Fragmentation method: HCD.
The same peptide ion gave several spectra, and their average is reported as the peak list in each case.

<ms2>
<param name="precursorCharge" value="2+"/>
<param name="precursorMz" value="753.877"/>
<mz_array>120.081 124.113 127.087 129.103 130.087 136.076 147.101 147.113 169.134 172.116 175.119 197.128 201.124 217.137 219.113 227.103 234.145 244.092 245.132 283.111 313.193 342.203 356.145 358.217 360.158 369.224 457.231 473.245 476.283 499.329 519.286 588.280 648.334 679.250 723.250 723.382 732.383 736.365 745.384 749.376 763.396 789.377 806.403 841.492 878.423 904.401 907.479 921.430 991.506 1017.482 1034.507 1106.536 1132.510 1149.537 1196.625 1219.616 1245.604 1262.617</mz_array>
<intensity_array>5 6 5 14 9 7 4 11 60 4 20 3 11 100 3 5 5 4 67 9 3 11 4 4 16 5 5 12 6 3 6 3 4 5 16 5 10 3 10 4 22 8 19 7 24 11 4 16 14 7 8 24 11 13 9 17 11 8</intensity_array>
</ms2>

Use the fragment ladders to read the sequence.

In neutral form, the 2+ precursor at m/z 753.877 has a mass of 1505.739 Da.

Reading the y ions from the C-terminus, with water plus a proton (19.018) as the start:
y1 147.113: +128.095 = K
y2 234.145: +87.032 = S
y4 519.286: +285.141 = tentatively E + R, or V + W, order unknown
y5 648.334: +129.048 = E
y6 749.376: +101.042 = T
y7 806.403: +57.027 = G
y8 921.430: +115.027 = D
y9 1034.507: +113.077 = L/I
y10 1149.537: +115.030 = D
y11 1262.617: +113.080 = L/I
Subtract the last y ion from the whole peptide (MH+): 244.13 = tentatively F + P, or L/I + M, order unknown

b series, reading in from the N-terminus, initial value a proton (1.007):
b2 245.132: +244.125 = tentatively F + P, or L/I + M, order unknown
b3 358.217: +113.085 = L/I
b4 473.245: +115.028 = D

Partial sequence: [244.125]LDLDGTE[285.141]SK. Mass does not tell L from I, so L stands for either.

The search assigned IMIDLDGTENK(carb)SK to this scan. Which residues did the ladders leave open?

244.125 = IM (calculated 244.125)
285.141 = NK(carb) (calculated 285.144)
The whole peptide comes to 1505.740 Da, against 1505.739 measured.

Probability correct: 99%
Interpreted peaks: y1-H2O 129.103 | y1-NH3 130.087 | y1 147.113 | a2 217.137 | y2 234.145 | internal EN 244.092 | b2 245.132 | internal IDL 342.203 | b3 358.217 | internal MID 360.158 | internal IDLD 457.231 | b4 473.245 | y4 519.286 | y5 648.334 | y6 749.376 | y7-NH3 789.377 | y7 806.403 | y8-NH3 904.401 | y8 921.430 | y9-NH3 1017.482 | y9 1034.507 | y10-NH3 1132.510 | y10 1149.537 | y11-NH3 1245.604 | y11 1262.617